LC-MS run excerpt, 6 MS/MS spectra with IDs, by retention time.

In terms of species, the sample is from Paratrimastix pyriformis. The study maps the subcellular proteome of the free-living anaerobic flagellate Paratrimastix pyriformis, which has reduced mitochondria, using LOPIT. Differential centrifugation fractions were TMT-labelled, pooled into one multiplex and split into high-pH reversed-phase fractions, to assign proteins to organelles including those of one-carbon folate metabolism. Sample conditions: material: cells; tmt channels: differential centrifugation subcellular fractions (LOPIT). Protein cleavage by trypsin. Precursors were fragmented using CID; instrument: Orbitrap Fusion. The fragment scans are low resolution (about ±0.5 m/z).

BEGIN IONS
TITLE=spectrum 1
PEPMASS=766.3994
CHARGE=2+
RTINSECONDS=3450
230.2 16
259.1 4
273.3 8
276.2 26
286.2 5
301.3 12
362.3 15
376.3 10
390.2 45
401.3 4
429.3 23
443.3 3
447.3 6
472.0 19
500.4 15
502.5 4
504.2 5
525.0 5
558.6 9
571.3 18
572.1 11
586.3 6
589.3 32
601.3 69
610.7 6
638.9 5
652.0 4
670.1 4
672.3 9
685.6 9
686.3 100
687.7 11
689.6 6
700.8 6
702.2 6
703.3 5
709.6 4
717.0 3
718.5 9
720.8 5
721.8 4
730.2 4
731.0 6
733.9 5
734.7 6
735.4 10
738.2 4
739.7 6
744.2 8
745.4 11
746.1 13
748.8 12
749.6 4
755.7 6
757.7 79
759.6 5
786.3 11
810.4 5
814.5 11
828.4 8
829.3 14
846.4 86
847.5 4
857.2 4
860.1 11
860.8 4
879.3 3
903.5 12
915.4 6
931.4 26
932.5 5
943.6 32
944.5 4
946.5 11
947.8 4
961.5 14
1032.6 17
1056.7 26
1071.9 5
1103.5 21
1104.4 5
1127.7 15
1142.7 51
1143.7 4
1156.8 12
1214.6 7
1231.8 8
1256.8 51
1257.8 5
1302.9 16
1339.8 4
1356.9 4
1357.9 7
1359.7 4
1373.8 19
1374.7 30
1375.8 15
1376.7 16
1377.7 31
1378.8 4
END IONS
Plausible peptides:
- (tmt)-AQAADQELAETR	99%
From protein: ATP-dependent rRNA helicase RRP3 (PAPYR_2533, A0ABQ8URX5)
Measured neutral mass: 1530.784 Da
Assigned peaks:
- 276.2: y2 +TR
- 589.3: y5 +LAE
- 718.5: y6 +E
- 846.4: y7 +Q
- 961.5: y8 +D
- 1032.6: y9 +A
- 1103.5: y10 +A
- 1231.8: y11 +Q
- 301.3: b1 +(tmt)-A
- 429.3: b2 +Q
- 500.4: b3 +A
- 571.3: b4 +A
- 686.3: b5 +D
- 814.5: b6 +Q
- 943.6: b7 +E
- 1056.7: b8 +L
- 1127.7: b9 +A
- 1256.8: b10 +E
- 1357.9: b11 +T
- 259.1: y2-17
- 828.4: y7-18
- 1214.6: y11-17
- 1339.8: b11-18
- 273.3: a1
- 401.3: a2
- 757.7: precursor-18^2
- 847.5: y7 M+1
- 1104.4: y10 M+1
- 1257.8: b10 M+1

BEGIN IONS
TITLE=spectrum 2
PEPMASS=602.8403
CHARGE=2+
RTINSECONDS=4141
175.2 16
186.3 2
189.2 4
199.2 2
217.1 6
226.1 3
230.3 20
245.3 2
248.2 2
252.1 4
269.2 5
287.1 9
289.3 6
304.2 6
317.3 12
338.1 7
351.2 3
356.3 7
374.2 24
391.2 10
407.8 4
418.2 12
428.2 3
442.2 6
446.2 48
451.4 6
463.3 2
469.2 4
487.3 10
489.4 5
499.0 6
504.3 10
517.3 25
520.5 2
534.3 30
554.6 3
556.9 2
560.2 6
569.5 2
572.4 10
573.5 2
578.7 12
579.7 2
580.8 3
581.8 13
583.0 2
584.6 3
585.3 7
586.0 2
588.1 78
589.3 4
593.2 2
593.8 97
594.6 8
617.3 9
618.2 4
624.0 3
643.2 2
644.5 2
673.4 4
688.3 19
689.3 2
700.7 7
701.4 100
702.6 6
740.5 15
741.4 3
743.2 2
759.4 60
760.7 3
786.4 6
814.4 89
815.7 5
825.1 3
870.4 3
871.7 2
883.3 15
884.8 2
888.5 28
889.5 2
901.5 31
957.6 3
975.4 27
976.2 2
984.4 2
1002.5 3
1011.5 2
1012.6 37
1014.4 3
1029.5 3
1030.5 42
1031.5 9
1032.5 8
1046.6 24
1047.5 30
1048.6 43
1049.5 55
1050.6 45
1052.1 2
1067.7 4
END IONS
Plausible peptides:
- (tmt)-SEAALLSER	99%
From protein: Polyadenylate-binding protein (PAPYR_3454, A0ABQ8UML7)
Measured neutral mass: 1203.666 Da
Assigned peaks:
- 175.2: y1 +R
- 304.2: y2 +E
- 391.2: y3 +S
- 504.3: y4 +L
- 617.3: y5 +L
- 688.3: y6 +A
- 759.4: y7 +A
- 888.5: y8 +E
- 317.3: b1 +(tmt)-S
- 446.2: b2 +E
- 517.3: b3 +A
- 701.4: b5 +AL
- 814.4: b6 +L
- 901.5: b7 +S
- 1030.5: b8 +E
- 287.1: y2-17
- 374.2: y3-17
- 487.3: y4-17
- 870.4: y8-18
- 428.2: b2-18
- 1012.6: b8-18
- 289.3: a1
- 418.2: a2
- 489.4: a3
- 673.4: a5
- 593.8: precursor-18^2
- 618.2: y5 M+1
- 689.3: y6 M+1
- 702.6: b5 M+1
- 889.5: y8 M+1
- 1031.5: b8 M+1

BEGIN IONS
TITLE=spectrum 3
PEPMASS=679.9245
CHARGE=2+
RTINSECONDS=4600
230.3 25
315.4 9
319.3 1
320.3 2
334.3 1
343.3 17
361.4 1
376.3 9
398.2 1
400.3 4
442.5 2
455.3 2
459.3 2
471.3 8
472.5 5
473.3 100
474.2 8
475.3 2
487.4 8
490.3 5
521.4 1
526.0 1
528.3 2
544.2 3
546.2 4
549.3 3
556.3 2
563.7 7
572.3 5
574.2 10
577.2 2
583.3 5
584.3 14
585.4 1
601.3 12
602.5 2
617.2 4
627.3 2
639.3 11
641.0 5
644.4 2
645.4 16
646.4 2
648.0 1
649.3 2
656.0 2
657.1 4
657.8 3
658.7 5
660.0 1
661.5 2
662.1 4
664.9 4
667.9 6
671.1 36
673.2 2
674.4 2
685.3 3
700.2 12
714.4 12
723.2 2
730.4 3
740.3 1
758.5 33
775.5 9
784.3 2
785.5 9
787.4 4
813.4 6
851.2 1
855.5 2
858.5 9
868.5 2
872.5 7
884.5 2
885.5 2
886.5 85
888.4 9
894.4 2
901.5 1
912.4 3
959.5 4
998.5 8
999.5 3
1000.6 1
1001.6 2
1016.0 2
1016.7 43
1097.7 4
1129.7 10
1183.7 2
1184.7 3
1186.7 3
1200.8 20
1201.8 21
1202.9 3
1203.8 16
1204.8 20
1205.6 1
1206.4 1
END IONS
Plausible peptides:
- (tmt)-IGSSALQPK(tmt)	99%
From protein: Cation-chloride cotransporter (PAPYR_11835, A0ABQ8U6Q1)
Measured neutral mass: 1357.834 Da
Assigned peaks:
- 376.3: y1 +K(tmt)
- 473.3: y2 +P
- 601.3: y3 +Q
- 714.4: y4 +L
- 785.5: y5 +A
- 872.5: y6 +S
- 959.5: y7 +S
- 1016.7: y8 +G
- 343.3: b1 +(tmt)-I
- 400.3: b2 +G
- 487.4: b3 +S
- 574.2: b4 +S
- 645.4: b5 +A
- 758.5: b6 +L
- 886.5: b7 +Q
- 583.3: y3-18
- 584.3: y3-17
- 471.3: y7-18^2
- 998.5: y8-18
- 627.3: b5-18
- 315.4: a1
- 858.5: a7
- 671.1: precursor-18^2
- 474.2: y2 M+1
- 585.4: y3-17 M+1
- 646.4: b5 M+1
- 999.5: y8-18 M+1

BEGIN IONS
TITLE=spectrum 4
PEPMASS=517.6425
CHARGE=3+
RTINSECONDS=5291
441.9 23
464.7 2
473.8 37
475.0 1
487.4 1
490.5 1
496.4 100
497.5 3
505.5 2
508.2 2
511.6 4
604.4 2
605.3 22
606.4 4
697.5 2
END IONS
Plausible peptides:
- (tmt)-LFDIGM(ox)RPK(tmt)	90%
From protein: Phospholipase B-like (PAPYR_2975, A0ABQ8UNI6)
Measured neutral mass: 1549.906 Da
Assigned peaks:
- 473.8: y6^2
- 605.3: b3 +(tmt)-LFD
- 606.4: b3 M+1

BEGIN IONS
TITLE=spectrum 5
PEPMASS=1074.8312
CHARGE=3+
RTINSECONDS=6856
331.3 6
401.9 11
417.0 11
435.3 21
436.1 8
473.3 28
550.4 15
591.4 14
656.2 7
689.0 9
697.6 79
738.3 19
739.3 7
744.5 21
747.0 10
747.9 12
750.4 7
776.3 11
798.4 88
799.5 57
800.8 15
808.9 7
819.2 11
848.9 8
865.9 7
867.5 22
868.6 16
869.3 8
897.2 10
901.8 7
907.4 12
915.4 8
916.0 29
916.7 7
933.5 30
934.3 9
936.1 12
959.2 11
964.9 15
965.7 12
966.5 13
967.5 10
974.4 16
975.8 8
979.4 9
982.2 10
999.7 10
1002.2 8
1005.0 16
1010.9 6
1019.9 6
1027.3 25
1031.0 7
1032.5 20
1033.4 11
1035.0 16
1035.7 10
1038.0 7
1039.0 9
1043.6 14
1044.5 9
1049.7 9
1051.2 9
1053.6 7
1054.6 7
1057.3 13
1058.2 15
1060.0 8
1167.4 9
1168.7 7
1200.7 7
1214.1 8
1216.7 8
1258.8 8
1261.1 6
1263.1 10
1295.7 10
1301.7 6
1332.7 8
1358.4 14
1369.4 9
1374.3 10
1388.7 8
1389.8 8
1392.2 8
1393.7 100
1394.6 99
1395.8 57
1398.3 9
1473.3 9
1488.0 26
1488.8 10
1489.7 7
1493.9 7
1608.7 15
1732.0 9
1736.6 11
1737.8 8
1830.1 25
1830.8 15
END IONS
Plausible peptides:
- (tmt)-TAAPEVPASYGDVGADVPEDGQEGMDPYR	99%
From protein: Cilia- and flagella-associated protein 43 (PAPYR_3957, A0ABQ8UL20)
Measured neutral mass: 3221.472 Da
Assigned peaks:
- 435.3: y3 +PYR
- 550.4: y4 +D
- 738.3: y6 +GM
- 867.5: y7 +E
- 1167.4: y10 +DGQ
- 1393.7: y12 +PE
- 697.6: y12^2
- 747.0: y13^2 +V
- 975.8: y18^2
- 331.3: b1 +(tmt)-T
- 473.3: b3 +AA
- 798.4: b6 +PEV
- 1053.6: b9 +PAS
- 1216.7: b10 +Y
- 1388.7: b12 +GD
- 1488.0: b13 +V
- 865.9: b16^2 +GAD
- 1830.1: b17 +V
- 966.5: b8 or y18-18^2
- 739.3: y6 M+1
- 799.5: b6 M+1
- 1389.8: b12 M+1
- 1394.6: y12 M+1

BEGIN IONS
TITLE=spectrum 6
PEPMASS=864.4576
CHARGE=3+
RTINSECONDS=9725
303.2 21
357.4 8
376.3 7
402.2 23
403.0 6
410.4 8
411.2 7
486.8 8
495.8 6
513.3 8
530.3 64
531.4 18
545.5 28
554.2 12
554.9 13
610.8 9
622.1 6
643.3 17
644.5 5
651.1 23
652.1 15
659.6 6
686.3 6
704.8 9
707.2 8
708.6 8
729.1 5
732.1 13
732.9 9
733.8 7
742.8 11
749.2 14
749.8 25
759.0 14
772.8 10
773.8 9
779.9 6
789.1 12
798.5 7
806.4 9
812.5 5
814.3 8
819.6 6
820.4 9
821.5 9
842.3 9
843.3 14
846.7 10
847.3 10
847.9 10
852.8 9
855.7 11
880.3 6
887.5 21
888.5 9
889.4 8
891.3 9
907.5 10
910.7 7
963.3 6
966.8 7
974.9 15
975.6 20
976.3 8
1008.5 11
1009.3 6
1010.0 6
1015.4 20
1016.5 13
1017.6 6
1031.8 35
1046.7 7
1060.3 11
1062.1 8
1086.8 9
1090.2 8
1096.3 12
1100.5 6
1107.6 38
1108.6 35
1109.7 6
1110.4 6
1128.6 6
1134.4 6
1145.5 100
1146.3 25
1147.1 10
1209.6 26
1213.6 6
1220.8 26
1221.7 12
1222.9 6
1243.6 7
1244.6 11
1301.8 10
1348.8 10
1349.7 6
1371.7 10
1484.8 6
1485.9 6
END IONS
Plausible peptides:
- (tmt)-AEYGGLSTVIQDLQDEIQVQR	99%
From protein: Flagella associated protein (PAPYR_3879, A0ABQ8ULT4)
Measured neutral mass: 2590.351 Da
Assigned peaks:
- 303.2: y2 +QR
- 402.2: y3 +V
- 530.3: y4 +Q
- 643.3: y5 +I
- 887.5: y7 +DE
- 1015.4: y8 +Q
- 1128.6: y9 +L
- 1243.6: y10 +D
- 1371.7: y11 +Q
- 686.3: y11^2
- 1484.8: y12 +I
- 742.8: y12^2
- 843.3: y14^2 +TV
- 707.2: b5
- 820.4: b6 +L
- 907.5: b7 +S
- 1008.5: b8 +T
- 1107.6: b9 +V
- 1220.8: b10 +I
- 610.8: b10^2
- 1348.8: b11 +Q
- 789.1: b13^2 +DL
- 910.7: b15^2 +QD
- 974.9: b16^2 +E
- 1031.8: b17^2 +I
- 1145.5: b19^2 +QV
- 1209.6: b20^2 +Q
- 513.3: y4-17
- 779.9: b13-18^2
- 403.0: y3 M+1
- 531.4: y4 M+1
- 644.5: y5 M+1
- 888.5: y7 M+1
- 1016.5: y8 M+1
- 1221.7: b10 M+1
- 1349.7: b11 M+1
- 1485.9: y12 M+1